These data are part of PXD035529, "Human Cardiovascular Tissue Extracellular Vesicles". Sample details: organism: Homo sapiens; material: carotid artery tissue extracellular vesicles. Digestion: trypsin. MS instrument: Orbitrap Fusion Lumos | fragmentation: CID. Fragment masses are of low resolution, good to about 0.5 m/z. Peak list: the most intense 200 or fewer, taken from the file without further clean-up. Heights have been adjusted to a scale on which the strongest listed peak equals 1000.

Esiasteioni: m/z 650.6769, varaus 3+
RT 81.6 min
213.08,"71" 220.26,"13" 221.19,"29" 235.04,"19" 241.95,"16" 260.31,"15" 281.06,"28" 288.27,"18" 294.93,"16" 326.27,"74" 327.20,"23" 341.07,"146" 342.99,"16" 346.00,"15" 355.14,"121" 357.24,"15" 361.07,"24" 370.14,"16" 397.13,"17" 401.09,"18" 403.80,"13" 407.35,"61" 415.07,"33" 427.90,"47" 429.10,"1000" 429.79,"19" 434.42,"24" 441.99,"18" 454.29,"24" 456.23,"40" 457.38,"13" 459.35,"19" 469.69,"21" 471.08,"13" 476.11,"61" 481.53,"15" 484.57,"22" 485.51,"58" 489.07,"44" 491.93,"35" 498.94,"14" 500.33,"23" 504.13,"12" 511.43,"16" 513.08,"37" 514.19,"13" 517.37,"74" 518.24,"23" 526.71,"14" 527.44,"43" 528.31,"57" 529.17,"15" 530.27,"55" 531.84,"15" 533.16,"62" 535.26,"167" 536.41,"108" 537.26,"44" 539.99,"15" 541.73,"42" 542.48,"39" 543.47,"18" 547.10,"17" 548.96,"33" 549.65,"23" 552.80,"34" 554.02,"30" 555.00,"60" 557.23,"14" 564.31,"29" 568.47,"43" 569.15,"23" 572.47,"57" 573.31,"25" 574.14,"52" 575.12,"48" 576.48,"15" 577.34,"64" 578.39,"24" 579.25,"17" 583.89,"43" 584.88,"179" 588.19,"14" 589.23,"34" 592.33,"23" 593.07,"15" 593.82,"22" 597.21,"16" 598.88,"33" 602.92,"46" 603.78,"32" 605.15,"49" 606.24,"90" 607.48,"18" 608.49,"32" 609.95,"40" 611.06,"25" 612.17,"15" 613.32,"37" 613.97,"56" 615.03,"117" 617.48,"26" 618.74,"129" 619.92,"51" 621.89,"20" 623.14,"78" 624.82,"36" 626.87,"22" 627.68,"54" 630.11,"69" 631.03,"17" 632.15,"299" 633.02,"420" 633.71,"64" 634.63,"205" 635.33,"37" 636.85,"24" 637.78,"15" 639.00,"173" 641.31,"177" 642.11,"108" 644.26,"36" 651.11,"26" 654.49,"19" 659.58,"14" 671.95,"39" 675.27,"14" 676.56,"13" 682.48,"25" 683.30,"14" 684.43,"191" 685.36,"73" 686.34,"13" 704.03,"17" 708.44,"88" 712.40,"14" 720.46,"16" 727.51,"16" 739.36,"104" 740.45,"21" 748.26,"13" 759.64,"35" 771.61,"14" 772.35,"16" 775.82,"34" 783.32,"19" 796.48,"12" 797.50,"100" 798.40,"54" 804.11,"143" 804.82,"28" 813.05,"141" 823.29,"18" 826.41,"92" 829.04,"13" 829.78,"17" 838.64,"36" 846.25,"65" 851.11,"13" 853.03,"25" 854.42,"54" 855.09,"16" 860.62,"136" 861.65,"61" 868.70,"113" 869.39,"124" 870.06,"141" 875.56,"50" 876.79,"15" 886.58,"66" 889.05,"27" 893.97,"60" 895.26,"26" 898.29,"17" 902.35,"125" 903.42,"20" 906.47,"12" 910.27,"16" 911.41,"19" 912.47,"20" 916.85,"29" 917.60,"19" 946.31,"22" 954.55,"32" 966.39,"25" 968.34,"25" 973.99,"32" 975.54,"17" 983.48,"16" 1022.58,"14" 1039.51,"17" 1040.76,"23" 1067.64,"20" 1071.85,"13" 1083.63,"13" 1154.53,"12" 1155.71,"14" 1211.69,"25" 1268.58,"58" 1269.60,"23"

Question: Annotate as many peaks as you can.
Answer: 535.26 y4, 739.36 y6, 854.42 y7, 813.05 y15^2, 869.39 y16^2, 213.08 b2, 326.27 b3, 684.43 b6, 797.50 b7, 1211.69 b12, 606.24 b12^2, 1268.58 b13, 708.44 b14^2, 902.35 b17^2, 804.11 y15-18^2, 860.62 y16-18^2, 685.36 b6+i, 740.45 y6+i, 798.40 b7+i, 1269.60 b13+i

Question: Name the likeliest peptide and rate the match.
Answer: VILPNFLANGGDGFQM(+15.99)IK
Reliability: 99%

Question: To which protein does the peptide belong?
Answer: 5'-nucleotidase (NT5E, P21589, Homo sapiens), residues 495 to 512.

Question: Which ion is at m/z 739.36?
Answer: The identity of the m/z 739.36 peak is y6: the last 6 residues (GFQMIK), charge 1+.

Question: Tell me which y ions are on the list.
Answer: y4, y6, y7, y15 and y16.

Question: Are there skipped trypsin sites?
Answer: Missed cleavages: none.